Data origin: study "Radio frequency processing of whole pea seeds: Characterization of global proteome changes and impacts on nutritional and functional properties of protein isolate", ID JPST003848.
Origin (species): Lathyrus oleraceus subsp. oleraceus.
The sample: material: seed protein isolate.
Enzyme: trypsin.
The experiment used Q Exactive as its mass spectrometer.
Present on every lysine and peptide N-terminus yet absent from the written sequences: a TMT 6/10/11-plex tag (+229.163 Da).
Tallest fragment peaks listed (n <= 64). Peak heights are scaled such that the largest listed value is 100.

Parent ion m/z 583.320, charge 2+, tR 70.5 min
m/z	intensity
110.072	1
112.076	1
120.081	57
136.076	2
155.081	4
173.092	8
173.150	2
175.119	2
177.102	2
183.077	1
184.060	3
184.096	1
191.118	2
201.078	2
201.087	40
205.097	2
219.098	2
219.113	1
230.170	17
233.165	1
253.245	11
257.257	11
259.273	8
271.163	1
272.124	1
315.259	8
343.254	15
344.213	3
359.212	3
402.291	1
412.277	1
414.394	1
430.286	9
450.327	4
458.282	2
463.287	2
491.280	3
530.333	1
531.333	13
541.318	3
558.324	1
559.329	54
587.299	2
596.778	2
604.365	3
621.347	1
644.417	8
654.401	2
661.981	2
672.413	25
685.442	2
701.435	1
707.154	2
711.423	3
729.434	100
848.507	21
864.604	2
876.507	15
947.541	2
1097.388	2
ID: LSELGFAEA
How sure: 0.99
Explained intensity: 81%
Backbone bonds with an ion: 7 of 8
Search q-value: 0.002
Order not fixed by the main ion series: E8-A9
Explained peaks:
110.072	1	?
112.076	1	?
120.081	57	imm(F)
136.076	2	?
155.081	4	?
173.092	8	?
173.150	2	?
175.119	2	?
177.102	2	internal-GF-CO
183.077	1	?
184.060	3	?
184.096	1	?
191.118	2	internal-FA-CO
201.078	2	?
201.087	40	y2-H2O
205.097	2	internal-GF
219.098	2	y2
219.113	1	internal-FA
230.170	17	cleaved tag
233.165	1	?
253.245	11	?
257.257	11	?
259.273	8	?
271.163	1	?
272.124	1	y3-H2O
315.259	8	a1
343.254	15	b1
344.213	3	?
359.212	3	?
402.291	1	a2
412.277	1	b2-H2O
414.394	1	?
430.286	9	b2
450.327	4	?
458.282	2	?
463.287	2	?
491.280	3	?
530.333	1	?
531.333	13	a3
541.318	3	b3-H2O
558.324	1	?
559.329	54	b3
587.299	2	?
596.778	2	?
604.365	3	?
621.347	1	?
644.417	8	a4
654.401	2	b4-H2O
661.981	2	?
672.413	25	b4
685.442	2	?
701.435	1	a5
707.154	2	?
711.423	3	b5-H2O
729.434	100	b5
848.507	21	a6
864.604	2	?
876.507	15	b6
947.541	2	b7
1097.388	2	?